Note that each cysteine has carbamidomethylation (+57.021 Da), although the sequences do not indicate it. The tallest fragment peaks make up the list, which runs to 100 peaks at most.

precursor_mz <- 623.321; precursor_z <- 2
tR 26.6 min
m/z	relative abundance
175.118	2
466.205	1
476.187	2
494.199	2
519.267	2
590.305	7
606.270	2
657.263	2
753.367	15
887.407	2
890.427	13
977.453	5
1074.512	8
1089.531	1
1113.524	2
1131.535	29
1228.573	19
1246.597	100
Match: RAEWSQELAR
Estimated probability: 0.90
Alternatives: none close
Modified residues: none
Formula: C53H84N18O17
Order taken from the database: A2-E7, L8-A9
Ion assignments: 175.118 (y1) | 887.407 (b7) | 1089.531 (y9)

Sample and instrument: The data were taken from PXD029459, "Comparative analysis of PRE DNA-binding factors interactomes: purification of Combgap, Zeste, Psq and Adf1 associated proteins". This sample is of Drosophila melanogaster origin. Sample details: strain: S2 cells; material: nuclear extract; extract: immunoprecipitation eluate. Protein digestion was performed with trypsin. Instrument used: Orbitrap Fusion Lumos.